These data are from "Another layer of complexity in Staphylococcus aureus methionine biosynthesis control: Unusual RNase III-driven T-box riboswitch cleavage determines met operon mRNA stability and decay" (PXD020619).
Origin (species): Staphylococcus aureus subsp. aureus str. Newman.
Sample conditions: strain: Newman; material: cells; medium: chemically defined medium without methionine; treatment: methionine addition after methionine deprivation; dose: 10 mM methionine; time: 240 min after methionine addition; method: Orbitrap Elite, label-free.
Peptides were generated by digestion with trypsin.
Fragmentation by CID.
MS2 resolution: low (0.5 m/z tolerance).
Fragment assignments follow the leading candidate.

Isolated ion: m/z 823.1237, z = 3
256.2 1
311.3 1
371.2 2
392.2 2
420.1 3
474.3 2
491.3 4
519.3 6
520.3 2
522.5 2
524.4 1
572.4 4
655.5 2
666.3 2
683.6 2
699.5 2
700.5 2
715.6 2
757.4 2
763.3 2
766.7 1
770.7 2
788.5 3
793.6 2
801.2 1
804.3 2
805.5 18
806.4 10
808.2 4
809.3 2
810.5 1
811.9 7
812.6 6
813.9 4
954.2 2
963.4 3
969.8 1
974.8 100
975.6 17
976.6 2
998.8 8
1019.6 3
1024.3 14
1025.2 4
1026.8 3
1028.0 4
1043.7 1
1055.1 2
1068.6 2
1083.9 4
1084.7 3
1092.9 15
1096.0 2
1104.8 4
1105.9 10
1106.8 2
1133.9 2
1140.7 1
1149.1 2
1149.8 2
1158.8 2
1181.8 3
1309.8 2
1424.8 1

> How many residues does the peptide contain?
A total of 20 residues.

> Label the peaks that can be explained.
y6	715.6
y10	1158.8
y17++	1028.0
y18++ +E	1092.9
b9	1181.8
b10 +Q	1309.8
b10++	655.5
b12++ +DT	763.3
b16++	998.8
b17++ +I	1055.1
b18++ +V	1104.8

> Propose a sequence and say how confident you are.
(+57.02)-IIEENRQQIQDTLNKDIVIK
Est. probability: 85%

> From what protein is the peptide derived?
Homoserine dehydrogenase (metL, A0A0H3K8E1), residues 21 to 40.

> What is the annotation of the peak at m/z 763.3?
Identity of m/z 763.3: b12++ - the first 12 residues (IIEENRQQIQDT), charge 2+.